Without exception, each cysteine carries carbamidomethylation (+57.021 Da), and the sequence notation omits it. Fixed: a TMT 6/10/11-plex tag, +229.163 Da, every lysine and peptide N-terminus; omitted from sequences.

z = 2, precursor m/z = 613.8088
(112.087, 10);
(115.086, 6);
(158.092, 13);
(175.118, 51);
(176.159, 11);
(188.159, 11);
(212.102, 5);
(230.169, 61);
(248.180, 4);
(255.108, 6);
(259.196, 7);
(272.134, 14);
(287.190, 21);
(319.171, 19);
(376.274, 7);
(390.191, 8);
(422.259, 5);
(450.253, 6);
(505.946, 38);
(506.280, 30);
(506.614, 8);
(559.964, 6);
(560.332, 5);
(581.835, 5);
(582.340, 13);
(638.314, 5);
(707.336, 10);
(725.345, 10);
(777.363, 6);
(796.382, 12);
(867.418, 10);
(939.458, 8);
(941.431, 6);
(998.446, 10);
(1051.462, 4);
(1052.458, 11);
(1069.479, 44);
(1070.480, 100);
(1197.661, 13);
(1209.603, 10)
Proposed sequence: GYGMSAAANR
Conf.: 99%
Elemental formula: C48[13C]4H84N15[15N]O16S; Calculated mass: 1225.6076 Da; Backbone bonds with an ion: 7 of 9; Source protein: Myophilin-like protein (NEMVEDRAFT_v1g203298, A7RWR1); Protein positions: 7-16
Fragment assignments: [(175.118, "y1"), (777.363, "y8"), (287.190, "b1"), (450.253, "b2"), (638.314, "b4"), (725.345, "b5"), (796.382, "b6"), (867.418, "b7"), (158.092, "y1-NH3"), (272.134, "y2-NH3"), (707.336, "b5-H2O"), (259.196, "a1"), (422.259, "a2"), (112.087, "Imm-R-NH3"), (230.169, "cleaved tag")]

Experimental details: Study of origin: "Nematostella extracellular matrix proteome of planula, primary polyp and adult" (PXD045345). The sample was obtained from Nematostella vectensis. Sample conditions: material: decellularized mesoglea (extracellular matrix). Protein cleavage by trypsin. The instrument used was Q Exactive.